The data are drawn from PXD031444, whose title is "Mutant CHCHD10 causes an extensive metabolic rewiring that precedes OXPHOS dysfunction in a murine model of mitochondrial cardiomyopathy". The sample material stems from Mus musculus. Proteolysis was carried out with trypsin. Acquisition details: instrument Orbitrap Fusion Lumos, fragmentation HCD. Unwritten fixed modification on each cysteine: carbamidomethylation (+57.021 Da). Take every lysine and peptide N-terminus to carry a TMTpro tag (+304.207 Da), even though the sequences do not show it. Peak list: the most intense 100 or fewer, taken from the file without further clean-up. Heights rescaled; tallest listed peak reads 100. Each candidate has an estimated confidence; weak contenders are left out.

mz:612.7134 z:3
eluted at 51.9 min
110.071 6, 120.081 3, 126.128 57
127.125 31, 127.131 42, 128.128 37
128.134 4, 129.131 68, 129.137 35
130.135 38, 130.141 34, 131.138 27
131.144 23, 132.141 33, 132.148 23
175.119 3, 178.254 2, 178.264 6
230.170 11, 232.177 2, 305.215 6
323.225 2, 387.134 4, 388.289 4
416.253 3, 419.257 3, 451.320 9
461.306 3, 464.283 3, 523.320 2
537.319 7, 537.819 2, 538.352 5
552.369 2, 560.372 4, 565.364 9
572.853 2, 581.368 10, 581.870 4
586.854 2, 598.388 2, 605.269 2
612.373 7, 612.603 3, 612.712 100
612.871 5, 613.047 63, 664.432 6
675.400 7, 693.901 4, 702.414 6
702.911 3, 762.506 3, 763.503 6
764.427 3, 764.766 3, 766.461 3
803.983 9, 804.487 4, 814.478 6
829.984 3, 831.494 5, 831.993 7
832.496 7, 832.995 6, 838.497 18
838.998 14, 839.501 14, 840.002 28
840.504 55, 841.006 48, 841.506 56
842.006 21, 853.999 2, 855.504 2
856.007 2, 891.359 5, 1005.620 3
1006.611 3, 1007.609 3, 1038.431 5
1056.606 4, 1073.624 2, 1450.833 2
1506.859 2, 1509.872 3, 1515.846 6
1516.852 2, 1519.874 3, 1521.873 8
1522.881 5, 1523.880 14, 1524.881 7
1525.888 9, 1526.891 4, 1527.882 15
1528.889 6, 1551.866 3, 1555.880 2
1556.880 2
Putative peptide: GVVDRLEVVNK
Chance of being right: 99%
Elemental formula: C69[13C]14H144N18[15N]4O23
Calculated mass: 1835.1126 Da
Matched intensity: 59%
Backbone bonds with an ion: 8 of 10
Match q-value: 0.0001
Residues the ladder does not order: G1-V2, L6-E7
Peak assignments: 612.712 is parent(3+), 129.131 is reporter ion, 613.047 is parent(3+) isotope, 126.128 is reporter ion, 127.131 is reporter ion, 130.135 is reporter ion, 128.128 is reporter ion, 129.137 is reporter ion, 130.141 is reporter ion, 132.141 is reporter ion, 127.125 is reporter ion, 131.138 is reporter ion, 132.148 is reporter ion, 131.144 is reporter ion, 581.368 is y(7)(2+), 451.320 is y(1), 565.364 is y(2), 675.400 is b(4), 537.319 is b(7)(2+), 305.215 is cleaved tag, 664.432 is y(3), 814.478 is b(5)-17, 763.503 is y(4), 831.494 is b(5), 581.870 is y(7)(2+) isotope, 1056.606 is b(7)-17, 128.134 is reporter ion, 560.372 is b(3), 416.253 is b(5)(2+), 461.306 is b(2), 1005.620 is y(6), 464.283 is b(6)-17(2+), 586.854 is b(8)(2+), 537.819 is b(7)(2+) isotope, 1073.624 is b(7), 572.853 is y(7)-17(2+)